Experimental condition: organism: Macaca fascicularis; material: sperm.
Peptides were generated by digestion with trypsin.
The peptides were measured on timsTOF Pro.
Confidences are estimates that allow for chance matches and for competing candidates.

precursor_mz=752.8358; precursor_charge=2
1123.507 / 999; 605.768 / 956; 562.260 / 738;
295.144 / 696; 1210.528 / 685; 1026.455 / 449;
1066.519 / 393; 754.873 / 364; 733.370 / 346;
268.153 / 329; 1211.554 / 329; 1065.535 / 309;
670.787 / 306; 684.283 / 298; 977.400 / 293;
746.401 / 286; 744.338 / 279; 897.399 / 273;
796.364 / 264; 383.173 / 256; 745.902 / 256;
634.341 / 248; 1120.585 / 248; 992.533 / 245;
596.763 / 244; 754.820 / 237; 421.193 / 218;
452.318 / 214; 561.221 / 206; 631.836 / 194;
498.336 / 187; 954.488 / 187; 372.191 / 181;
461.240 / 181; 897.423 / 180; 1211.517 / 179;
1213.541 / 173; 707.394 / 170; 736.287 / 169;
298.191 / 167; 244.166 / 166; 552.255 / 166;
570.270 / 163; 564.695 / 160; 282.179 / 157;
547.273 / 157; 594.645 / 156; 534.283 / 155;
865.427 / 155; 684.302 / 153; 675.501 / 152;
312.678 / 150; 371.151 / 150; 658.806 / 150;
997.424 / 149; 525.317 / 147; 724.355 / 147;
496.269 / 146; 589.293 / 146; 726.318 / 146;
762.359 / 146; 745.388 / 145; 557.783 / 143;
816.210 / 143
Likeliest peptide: FFSPETLEEDYK
Reliability: 90%
Could also be: -
Mods: none | Chemical formula: C70H97N13O24 | Calculated mass: 1503.6769 Da | Share of listed intensity explained: 36% | Bond coverage: 5 of 11 | Neutral mass: 1503.657 Da
Annotated peaks:
- b2, 295.144
- y9++, 562.260
- internal PETLE, 570.270
- y10-H2O++, 596.763
- y10++, 605.768
- y11-NH3++, 670.787
- parent-NH3++, 744.338
- y6, 796.364
- y7, 897.423
- y8, 1026.455
- y9, 1123.507
- y10, 1210.528